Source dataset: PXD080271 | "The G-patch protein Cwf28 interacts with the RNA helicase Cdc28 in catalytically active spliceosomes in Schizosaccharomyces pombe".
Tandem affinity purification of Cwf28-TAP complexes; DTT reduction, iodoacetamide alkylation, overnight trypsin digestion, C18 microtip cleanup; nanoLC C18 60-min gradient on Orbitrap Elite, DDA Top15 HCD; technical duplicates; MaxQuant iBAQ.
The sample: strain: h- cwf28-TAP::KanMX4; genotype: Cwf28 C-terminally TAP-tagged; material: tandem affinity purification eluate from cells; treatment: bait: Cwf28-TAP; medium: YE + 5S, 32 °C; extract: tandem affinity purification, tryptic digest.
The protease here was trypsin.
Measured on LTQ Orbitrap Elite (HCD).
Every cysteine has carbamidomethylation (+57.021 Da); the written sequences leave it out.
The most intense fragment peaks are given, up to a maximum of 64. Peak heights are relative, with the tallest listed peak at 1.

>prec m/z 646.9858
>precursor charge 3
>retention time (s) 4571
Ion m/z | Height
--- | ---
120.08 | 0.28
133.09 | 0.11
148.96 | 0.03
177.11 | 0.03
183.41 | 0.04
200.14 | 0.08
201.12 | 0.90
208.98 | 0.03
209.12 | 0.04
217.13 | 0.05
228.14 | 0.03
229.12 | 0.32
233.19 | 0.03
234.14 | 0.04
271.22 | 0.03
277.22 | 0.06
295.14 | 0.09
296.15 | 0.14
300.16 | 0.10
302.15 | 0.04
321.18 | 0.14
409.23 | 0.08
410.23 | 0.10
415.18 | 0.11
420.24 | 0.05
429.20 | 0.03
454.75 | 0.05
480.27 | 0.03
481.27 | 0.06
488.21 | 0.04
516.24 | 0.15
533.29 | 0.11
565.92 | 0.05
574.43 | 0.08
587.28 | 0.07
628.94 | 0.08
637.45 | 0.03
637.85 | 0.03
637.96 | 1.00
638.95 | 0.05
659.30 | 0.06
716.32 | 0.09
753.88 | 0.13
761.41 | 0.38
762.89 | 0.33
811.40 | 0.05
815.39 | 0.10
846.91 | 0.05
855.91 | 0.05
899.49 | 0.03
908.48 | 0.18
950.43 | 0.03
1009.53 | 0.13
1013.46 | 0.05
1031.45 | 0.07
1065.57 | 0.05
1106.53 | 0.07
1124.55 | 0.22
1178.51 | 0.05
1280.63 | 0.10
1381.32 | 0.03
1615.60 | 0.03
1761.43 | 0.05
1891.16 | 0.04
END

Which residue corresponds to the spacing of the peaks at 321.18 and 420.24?
A difference of 99.06 is observed; it matches valine (V), residue mass 99.07.

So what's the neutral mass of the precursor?
Neutral mass: 1937.936 Da; formula: (m/z − 1.00728) × 3.

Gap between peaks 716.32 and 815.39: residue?
The residue mass of valine (V) is 99.07, which matches the gap of 99.07.

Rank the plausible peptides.
DIADPFGVDTFLNNVSSK
Match confidence: confident
Runners-up: none found

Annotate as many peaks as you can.
y2: 234.14
y3: 321.18
y4: 420.24
y7: 761.41
y8: 908.48
y8^2+: 454.75
y9: 1009.53
y10: 1124.55
y12: 1280.63
y14^2+: 762.89
y16^2+: 855.91
b2: 229.12
b3: 300.16
b4: 415.18
b6: 659.30
b7: 716.32
b8: 815.39
b10: 1031.45
b11: 1178.51
y14-18^2+: 753.88
y15-18^2+: 811.40
y16-18^2+: 846.91
b10-18: 1013.46
a2: 201.12
int. PFG: 302.15
int. PFGVD: 516.24
Imm-F: 120.08

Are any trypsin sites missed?
Missed cleavages: none.